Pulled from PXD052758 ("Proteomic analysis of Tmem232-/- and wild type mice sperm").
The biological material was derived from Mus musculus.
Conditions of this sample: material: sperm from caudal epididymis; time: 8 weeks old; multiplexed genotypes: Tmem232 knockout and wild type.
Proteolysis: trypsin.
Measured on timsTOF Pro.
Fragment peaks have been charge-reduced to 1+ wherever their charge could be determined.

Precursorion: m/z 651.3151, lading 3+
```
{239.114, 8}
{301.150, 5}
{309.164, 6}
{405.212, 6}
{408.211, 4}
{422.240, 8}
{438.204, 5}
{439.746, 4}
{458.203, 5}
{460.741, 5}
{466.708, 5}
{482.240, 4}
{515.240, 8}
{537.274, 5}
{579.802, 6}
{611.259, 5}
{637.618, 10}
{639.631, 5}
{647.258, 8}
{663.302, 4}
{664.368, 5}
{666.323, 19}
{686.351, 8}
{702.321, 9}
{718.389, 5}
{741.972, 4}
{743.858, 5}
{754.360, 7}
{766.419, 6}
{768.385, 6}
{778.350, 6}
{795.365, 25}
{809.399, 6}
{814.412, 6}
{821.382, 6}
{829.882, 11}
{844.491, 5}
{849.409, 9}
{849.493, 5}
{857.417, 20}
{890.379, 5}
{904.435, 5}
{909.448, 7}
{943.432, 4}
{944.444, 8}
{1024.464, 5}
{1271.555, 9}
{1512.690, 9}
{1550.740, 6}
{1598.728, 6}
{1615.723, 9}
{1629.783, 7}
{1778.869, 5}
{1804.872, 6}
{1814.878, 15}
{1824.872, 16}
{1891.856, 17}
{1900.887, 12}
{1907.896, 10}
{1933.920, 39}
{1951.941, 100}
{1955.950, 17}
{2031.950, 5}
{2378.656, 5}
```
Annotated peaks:
precursor+	1951.941
b7+	795.365
y14++	857.417
b6+	666.323
y15+	1814.878
b14++	829.882
b13-H2O+	1512.690
y5+	686.351
b2+	239.114
y3+	422.240
b7-NH3+	778.350
b14-NH3++	821.382
y3-NH3+	405.212
y6+	814.412
b4+	438.204
TQA internal	301.150
b5+	537.274
y7+	943.432
Match: HTQAVEELTEQLEQFK with a sodium ion in place of a proton (+21.982 Da); the site is not settled
Match confidence: fairly high
Protein match: Myosin-11 (Myh11, O08638)
Location: 1201-1216
Measured neutral mass: 1950.923 Da